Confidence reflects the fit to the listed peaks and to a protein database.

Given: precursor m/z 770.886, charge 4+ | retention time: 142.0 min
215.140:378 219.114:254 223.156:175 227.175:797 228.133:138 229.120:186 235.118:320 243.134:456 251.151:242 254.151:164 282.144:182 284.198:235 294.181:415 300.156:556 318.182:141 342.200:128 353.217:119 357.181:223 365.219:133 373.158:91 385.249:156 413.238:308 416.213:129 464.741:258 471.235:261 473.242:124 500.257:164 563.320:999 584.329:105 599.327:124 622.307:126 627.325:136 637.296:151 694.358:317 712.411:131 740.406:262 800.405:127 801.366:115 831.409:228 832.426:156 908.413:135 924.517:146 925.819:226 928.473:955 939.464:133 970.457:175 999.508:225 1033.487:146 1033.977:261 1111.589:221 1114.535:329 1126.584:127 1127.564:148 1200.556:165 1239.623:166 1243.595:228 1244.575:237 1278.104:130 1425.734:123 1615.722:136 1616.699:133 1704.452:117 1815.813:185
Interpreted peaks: int. EI-CO (215.140), int. AF (219.114), int. IH-CO (223.156), b2 (227.175), int. PH (235.118), int. EI (243.134), int. IH (251.151), int. LGE-H2O (282.144), b3 (284.198), y2 (294.181), int. LGE (300.156), y3 (365.219), b4 (413.238), y7^2+ (416.213), y8^2+ (464.741), int. GYIH (471.235), y9^2+ (500.257), y5 (563.320), y6 (694.358), y7 (831.409), y16^2+ (908.413), y8 (928.473), y9 (999.508), y18^2+ (1033.487), y10 (1114.535), y11 (1243.595), y23^2+ (1278.104), y14 (1615.722), y16 (1815.813)
Candidates, best first:
* LLGEIGVGYIHIAEADWEDAPHMPTAFK [0.99]
Mods: none
Monoisotopic mass: 3079.5113 Da
Share of listed intensity explained: 64%
Bonds covered: 16 of 27
Order not fixed by the main ion series: G6-I10, H11-I12, A13-E14, A15-W17, P24-T25, F27-K28

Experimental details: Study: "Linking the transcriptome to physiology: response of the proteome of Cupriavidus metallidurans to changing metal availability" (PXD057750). Sample organism: Cupriavidus metallidurans CH34. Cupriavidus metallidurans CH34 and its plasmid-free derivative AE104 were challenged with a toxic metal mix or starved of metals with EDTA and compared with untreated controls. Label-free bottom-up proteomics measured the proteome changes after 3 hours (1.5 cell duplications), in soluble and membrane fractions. Conditions of this sample: medium: Tris-buffered mineral salt medium with sodium gluconate. The sample was digested using trypsin. Fragmentation was carried out by HCD, with Orbitrap Exploris 480 as the instrument.